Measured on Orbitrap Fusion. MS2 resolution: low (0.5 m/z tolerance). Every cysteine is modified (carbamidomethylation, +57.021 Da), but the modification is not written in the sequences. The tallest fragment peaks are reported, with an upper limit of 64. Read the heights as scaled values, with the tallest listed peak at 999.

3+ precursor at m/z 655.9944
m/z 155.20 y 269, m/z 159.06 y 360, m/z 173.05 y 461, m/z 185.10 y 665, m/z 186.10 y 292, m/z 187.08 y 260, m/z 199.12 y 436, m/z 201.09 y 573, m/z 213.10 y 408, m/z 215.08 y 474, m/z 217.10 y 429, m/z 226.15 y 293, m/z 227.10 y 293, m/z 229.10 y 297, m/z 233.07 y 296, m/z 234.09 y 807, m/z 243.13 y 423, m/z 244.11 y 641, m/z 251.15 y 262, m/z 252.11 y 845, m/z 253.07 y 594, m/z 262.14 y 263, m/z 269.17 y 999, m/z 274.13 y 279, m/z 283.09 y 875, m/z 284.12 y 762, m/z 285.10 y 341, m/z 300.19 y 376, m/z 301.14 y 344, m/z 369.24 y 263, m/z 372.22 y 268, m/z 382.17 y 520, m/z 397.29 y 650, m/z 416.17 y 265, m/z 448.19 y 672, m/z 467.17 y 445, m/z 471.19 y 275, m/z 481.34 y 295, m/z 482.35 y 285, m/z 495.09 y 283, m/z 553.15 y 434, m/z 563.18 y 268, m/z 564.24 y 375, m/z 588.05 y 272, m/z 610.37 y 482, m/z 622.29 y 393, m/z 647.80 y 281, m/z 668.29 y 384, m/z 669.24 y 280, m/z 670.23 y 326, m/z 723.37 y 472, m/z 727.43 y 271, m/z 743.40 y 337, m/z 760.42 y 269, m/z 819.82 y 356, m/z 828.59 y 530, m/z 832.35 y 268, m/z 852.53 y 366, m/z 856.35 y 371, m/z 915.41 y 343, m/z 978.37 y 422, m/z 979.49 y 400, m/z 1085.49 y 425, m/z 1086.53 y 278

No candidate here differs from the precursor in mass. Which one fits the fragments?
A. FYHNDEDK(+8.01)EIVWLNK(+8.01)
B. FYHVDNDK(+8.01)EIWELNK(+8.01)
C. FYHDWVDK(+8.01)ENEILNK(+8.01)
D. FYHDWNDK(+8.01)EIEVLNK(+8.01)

FYHDWNDK(+8.01)EIEVLNK(+8.01), listed as D. b and y ions matched in the spectrum: 6 for A, 6 for B, 9 for C and 14 for D.

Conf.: confident
Annotation: 269.17 y2; 283.09 a2; 448.19 b3; 828.59 y13²⁺; 382.17 y3; 610.37 y5; 723.37 y6; 978.37 b7; 622.29 b9²⁺; 852.53 y7; 159.06 imm(W); 743.40 b11²⁺; 481.34 y4; 495.09 y8²⁺; 155.20 y1; 563.18 b4; 372.22 b8³⁺; 251.15 y2-H2O